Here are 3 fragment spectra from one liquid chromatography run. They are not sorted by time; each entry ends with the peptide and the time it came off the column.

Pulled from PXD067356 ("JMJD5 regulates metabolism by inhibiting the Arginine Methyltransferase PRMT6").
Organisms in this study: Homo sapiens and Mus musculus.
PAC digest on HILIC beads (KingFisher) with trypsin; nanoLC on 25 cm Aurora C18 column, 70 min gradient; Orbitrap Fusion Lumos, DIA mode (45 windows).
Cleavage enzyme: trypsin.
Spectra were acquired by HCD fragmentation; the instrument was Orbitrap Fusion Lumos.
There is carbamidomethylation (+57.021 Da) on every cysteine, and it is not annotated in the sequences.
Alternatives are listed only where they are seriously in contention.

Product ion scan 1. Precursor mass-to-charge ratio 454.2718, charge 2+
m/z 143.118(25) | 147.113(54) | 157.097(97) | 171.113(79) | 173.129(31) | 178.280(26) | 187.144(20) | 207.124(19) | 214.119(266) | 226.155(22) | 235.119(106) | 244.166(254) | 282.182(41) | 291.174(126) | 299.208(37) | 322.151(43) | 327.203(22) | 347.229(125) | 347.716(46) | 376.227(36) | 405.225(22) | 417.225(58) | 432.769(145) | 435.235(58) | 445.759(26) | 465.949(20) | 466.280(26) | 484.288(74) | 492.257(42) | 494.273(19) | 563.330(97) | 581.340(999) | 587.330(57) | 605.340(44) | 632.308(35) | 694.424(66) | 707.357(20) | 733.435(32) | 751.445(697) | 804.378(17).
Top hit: [Carbamyl]-IGLPHSIK
ID confidence: 0.85
Close rivals: -
What each peak is: 581.340 y(5); 751.445 y(7); 214.119 b(2); 291.174 y(5)(2+); 347.229 y(3); 235.119 PH internal; 157.097 b(1); 563.330 y(5)-H2O; 171.113 GL internal; 484.288 y(4); 694.424 y(6); 435.235 LPHS internal; 147.113 y(1); 347.716 y(6)(2+); 322.151 PHS internal; 299.208 a(3); 376.227 y(7)(2+); 733.435 y(7)-H2O; 445.759 p-NH3(2+); 466.280 y(4)-H2O; 143.118 GL-CO internal; 405.225 GLPH internal; 327.203 b(3); 207.124 PH-CO internal
Elution time: 32.8 minutes

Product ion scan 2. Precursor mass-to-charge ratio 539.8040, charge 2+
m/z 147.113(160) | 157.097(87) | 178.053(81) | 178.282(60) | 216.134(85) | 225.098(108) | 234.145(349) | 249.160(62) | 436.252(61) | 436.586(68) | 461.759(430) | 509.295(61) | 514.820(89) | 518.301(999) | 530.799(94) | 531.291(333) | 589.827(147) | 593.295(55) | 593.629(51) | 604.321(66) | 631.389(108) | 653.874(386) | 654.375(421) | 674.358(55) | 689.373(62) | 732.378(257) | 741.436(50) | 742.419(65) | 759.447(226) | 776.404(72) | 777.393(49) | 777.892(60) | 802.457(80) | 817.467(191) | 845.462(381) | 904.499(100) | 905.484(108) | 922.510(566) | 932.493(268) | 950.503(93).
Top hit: [Carbamyl]-IYQRQISK
ID confidence: 0.90
Close rivals: -
What each peak is: 922.510 y(7); 461.759 y(7)(2+); 845.462 b(6); 234.145 y(2); 531.291 p-NH3(2+); 932.493 b(7); 732.378 b(5); 759.447 y(6); 817.467 a(6); 147.113 y(1); 905.484 y(7)-NH3; 631.389 y(5); 904.499 y(7)-H2O; 530.799 p-H2O(2+); 157.097 b(1); 216.134 y(2)-H2O; 604.321 b(4); 742.419 y(6)-NH3; 741.436 y(6)-H2O
Elution time: 25.8 minutes

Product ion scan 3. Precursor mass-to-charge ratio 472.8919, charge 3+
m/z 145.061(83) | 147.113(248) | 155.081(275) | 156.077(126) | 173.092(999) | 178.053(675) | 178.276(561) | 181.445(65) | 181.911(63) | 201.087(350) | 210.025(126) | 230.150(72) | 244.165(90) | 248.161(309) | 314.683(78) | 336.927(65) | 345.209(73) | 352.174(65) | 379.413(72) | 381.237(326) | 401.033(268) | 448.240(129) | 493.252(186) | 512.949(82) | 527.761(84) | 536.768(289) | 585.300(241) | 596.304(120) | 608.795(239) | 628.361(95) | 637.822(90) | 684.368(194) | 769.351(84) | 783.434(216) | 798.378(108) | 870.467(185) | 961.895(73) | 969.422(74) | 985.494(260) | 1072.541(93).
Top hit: AEGSSN[Deamidated]SVVHAETK
ID confidence: 0.99
Close rivals: -
What each peak is: 173.092 a(2); 201.087 b(2); 248.161 y(2); 536.768 y(10)(2+); 985.494 y(9); 147.113 y(1); 585.300 y(5); 608.795 y(12)(2+); 783.434 y(7); 684.368 y(6); 493.252 y(9)(2+); 870.467 y(8); 448.240 y(4); 527.761 y(10)-H2O(2+); 145.061 GS internal; 969.422 b(10); 230.150 y(2)-H2O
Elution time: 15.0 minutes